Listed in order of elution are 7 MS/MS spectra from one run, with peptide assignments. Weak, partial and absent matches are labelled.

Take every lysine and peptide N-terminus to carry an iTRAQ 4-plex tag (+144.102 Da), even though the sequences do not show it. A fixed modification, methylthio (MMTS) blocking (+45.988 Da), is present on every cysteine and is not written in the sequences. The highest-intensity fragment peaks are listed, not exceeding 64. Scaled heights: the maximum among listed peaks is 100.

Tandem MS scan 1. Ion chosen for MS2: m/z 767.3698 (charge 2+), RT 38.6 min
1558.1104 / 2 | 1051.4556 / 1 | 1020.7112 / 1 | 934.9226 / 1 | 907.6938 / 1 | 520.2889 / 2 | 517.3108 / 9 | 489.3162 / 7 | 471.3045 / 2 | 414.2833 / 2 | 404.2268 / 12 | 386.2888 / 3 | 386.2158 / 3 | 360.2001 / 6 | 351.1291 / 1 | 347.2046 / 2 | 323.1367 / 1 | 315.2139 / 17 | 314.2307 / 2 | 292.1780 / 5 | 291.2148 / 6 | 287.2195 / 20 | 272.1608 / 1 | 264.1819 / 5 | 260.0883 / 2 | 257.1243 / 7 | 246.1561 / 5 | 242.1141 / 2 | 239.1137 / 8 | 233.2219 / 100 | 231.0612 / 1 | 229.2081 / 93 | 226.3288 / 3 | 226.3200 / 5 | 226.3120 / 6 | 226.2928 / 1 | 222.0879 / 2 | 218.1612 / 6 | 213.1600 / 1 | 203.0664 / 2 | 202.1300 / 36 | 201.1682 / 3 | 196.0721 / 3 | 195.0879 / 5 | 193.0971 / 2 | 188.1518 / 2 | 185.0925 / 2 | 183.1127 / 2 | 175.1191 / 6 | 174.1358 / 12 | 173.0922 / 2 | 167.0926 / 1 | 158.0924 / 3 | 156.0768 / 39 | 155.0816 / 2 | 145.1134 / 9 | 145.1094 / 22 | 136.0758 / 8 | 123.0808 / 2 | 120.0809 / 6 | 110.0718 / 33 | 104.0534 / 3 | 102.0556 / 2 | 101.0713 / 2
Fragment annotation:
156.0768 y1
257.1243 y2
246.1561 b1
347.2046 b2
404.2268 b3
517.3108 b4
239.1137 y2-H2O
386.2158 b3-H2O
218.1612 a1
489.3162 a4
260.0883 internal DSG
272.1608 internal TGI
104.0534 imm(M)
110.0718 imm(H)
145.1094 tag ion
Hits:
1. TTGIVMDSGDGVTH (toss-up, 55%)
2. anything else (toss-up, 45%)

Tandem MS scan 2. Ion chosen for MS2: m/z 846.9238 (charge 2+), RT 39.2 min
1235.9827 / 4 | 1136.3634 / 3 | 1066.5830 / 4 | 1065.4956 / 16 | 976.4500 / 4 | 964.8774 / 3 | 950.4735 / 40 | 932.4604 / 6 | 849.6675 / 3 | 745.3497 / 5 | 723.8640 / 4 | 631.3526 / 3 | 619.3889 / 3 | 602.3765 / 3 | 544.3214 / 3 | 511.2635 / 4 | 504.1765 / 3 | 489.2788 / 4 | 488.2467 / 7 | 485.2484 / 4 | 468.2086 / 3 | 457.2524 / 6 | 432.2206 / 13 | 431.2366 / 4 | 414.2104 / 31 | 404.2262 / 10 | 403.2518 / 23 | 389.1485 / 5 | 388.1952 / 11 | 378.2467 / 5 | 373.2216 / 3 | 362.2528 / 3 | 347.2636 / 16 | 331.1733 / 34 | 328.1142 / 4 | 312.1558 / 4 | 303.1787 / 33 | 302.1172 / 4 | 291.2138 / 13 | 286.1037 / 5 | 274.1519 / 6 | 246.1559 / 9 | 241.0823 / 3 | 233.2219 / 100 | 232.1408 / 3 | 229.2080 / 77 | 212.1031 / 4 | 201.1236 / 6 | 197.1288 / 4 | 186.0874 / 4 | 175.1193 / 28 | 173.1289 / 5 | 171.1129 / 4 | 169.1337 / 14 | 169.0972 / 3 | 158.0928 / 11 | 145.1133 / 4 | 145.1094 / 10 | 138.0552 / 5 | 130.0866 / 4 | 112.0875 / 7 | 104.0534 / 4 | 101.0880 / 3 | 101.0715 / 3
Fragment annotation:
175.1193 y1
246.1559 y2
431.2366 y4
544.3214 y5
631.3526 y6
950.4735 y9
1065.4956 y10
331.1733 b2
432.2206 b3
158.0928 y1-NH3
932.4604 y9-H2O
414.2104 b3-H2O
511.2635 b4-H2O
303.1787 a2
404.2262 a3
312.1558 internal PVN(+0.98)
101.0715 imm(Q)
104.0534 imm(M)
112.0875 imm(R-NH3)
145.1094 tag ion
Hits:
1. GETPVN(+0.98)STMSIGQAR (very likely, 90%)
PTMs: deamidation on N6

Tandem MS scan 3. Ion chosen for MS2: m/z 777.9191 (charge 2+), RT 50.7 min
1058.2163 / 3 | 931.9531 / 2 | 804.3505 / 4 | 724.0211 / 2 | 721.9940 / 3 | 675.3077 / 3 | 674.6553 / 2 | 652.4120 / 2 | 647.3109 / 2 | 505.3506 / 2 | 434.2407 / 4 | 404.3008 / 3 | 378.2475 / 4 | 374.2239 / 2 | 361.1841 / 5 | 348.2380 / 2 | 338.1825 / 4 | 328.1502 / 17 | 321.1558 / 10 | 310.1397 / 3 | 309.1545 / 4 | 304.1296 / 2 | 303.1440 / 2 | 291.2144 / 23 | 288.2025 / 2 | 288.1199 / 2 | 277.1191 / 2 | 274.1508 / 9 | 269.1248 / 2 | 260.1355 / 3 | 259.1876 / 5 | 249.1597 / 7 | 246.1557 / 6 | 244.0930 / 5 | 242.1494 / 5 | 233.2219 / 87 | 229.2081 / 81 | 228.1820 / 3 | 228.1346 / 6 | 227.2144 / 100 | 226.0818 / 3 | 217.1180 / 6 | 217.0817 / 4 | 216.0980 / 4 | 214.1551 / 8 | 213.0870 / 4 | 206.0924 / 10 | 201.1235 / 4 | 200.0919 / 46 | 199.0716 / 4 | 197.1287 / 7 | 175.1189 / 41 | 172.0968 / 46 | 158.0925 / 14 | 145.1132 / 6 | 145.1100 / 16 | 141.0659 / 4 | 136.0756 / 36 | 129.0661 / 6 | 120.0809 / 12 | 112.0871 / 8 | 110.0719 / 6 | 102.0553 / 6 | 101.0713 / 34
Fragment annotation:
291.2144 y1
404.3008 y2
505.3506 y3
246.1557 b1
361.1841 b2
675.3077 b5
804.3505 b6
647.3109 a5
102.0553 imm(E)
120.0809 imm(F)
145.1100 tag ion
Hits:
1. TN(+0.98)AENEFVTIK (toss-up, 45%)
2. anything else (toss-up, 55%)

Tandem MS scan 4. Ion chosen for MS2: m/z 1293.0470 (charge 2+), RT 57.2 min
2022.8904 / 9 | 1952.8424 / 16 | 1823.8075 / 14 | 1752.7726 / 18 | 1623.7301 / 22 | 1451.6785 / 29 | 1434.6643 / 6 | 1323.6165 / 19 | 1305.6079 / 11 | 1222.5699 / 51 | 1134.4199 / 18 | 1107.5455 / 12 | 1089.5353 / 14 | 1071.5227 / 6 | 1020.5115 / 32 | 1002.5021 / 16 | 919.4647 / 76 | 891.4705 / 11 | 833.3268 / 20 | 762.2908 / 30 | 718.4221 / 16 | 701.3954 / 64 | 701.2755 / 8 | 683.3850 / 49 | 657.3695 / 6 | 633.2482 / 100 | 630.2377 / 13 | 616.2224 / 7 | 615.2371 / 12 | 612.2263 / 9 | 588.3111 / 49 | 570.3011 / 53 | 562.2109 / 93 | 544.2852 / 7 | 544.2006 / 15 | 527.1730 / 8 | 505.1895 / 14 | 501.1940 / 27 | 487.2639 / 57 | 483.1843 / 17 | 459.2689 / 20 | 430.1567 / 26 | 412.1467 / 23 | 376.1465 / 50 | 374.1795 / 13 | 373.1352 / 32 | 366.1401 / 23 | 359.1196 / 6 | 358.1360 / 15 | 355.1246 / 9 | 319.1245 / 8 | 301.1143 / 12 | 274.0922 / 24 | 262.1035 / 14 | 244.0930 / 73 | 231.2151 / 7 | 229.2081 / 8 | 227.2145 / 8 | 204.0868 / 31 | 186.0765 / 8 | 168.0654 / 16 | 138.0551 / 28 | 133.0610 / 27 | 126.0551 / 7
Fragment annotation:
133.0610 y1
262.1035 y2
319.1245 y3
376.1465 y4
505.1895 y5
562.2109 y6
633.2482 y7
762.2908 y8
833.3268 y9
1134.4199 y12
374.1795 b2
487.2639 b3
588.3111 b4
701.3954 b5
919.4647 b6
1020.5115 b7
1107.5455 b8
1222.5699 b9
1323.6165 b10
1451.6785 b11
1623.7301 b13
1752.7726 b14
1823.8075 b15
1952.8424 b16
244.0930 y2-H2O
301.1143 y3-H2O
358.1360 y4-H2O
359.1196 y4-NH3
544.2006 y6-H2O
615.2371 y7-H2O
616.2224 y7-NH3
570.3011 b4-H2O
683.3850 b5-H2O
1002.5021 b7-H2O
1089.5353 b8-H2O
1305.6079 b10-H2O
1434.6643 b11-NH3
459.2689 a3
891.4705 a6
373.1352 internal GDEA
430.1567 internal QGDE
Hits:
1. DNLTLW(+31.99)TSDTQGDEAEAGEGGEN (very likely, 90%)
PTMs: dioxidation on W6

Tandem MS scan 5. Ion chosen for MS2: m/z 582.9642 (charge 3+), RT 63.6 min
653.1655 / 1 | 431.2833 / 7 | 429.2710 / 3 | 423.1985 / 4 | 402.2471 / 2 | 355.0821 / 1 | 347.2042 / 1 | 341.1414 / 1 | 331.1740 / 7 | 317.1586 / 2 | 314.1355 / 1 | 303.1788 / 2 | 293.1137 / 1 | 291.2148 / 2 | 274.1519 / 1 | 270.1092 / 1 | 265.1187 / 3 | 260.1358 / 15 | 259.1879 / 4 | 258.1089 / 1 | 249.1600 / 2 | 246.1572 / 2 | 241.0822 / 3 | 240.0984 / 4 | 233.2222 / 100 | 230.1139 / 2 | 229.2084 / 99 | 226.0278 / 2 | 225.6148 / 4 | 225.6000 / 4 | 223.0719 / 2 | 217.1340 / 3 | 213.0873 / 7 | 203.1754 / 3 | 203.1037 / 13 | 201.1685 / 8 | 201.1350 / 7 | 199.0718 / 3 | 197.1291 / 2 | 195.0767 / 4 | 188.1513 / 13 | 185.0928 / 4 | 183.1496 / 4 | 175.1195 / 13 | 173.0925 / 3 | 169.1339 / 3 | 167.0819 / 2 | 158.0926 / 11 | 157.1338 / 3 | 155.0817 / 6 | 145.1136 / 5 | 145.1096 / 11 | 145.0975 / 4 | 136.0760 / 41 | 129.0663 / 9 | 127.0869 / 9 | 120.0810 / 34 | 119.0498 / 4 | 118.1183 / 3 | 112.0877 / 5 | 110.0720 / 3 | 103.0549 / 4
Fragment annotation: none
Hits: unassigned

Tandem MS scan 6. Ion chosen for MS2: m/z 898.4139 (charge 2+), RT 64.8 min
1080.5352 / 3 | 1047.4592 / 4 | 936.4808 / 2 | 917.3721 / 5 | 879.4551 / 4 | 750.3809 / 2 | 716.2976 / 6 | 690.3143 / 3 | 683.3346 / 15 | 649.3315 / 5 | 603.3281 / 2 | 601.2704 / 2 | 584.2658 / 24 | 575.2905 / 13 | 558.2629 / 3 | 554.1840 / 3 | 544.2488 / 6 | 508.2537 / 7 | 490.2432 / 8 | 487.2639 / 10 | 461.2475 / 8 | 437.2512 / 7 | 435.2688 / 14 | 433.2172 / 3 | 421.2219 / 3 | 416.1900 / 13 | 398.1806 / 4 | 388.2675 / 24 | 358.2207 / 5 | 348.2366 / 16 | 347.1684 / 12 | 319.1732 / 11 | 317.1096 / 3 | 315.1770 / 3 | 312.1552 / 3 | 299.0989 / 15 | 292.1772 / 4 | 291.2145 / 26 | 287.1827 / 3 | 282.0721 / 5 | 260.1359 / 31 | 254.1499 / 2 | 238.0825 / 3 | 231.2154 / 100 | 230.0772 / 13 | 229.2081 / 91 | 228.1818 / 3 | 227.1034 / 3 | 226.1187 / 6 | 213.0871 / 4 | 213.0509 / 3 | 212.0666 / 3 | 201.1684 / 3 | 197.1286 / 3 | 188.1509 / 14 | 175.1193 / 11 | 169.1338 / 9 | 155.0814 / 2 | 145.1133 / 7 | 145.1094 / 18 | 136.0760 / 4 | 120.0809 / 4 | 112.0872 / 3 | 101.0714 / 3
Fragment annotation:
175.1193 y1
461.2475 y4
575.2905 y5
292.1772 b1
421.2219 b2
508.2537 b3
750.3809 b5
315.1770 y3-H2O
558.2629 y5-NH3
490.2432 b3-H2O
603.3281 b4-H2O
101.0714 imm(Q)
112.0872 imm(R-NH3)
120.0809 imm(F)
145.1094 tag ion
Hits:
1. FESLEPEMNNQASR (likely, 75%)
2. anything else (long shot, 25%)

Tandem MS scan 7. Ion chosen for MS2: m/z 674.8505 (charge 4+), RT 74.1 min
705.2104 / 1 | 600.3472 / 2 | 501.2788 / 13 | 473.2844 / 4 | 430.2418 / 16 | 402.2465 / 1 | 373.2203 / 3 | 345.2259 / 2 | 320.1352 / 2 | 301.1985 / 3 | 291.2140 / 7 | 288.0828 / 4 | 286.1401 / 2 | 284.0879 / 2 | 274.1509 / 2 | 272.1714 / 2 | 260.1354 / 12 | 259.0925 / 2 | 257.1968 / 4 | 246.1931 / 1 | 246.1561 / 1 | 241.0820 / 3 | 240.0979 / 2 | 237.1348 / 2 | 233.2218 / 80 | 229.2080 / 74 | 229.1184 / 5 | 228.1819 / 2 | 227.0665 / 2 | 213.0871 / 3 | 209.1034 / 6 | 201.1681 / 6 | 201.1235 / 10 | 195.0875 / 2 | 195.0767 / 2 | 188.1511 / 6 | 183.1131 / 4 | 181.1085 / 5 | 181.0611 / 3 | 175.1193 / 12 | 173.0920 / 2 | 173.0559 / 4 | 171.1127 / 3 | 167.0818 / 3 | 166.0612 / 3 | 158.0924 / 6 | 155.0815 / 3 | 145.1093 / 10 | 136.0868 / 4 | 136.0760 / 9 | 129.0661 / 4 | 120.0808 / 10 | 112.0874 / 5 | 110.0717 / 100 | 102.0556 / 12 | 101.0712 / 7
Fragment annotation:
175.1193 y1
260.1354 b1
373.2203 b2
430.2418 b3
501.2788 b4
600.3472 b5
158.0924 y1-NH3
345.2259 a2
402.2465 a3
473.2844 a4
286.1401 internal GDI
288.0828 internal N(+0.98)GD
101.0712 imm(Q)
102.0556 imm(E)
110.0717 imm(H)
112.0874 imm(R-NH3)
145.1093 tag ion
Hits:
1. DLGAVAQVHAEN(+0.98)GDIVEEEQKR (long shot, 30%)
2. DLGAVAQVHAENGDIVEEEQKR picked at isotope +1 (long shot, 15%)
3. anything else (toss-up, 55%)
The 1 Da shift has two readings: isotope or deamidation.

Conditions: Organism(s): Mus musculus. Conditions of this sample: strain: 129S1 background; material: striatal synaptosomes; itraq channels: wild type and Igf2 enhancer knockout striatum pools. The protein sample was treated with trypsin for digestion. Measurements were performed with Q Exactive as the instrument.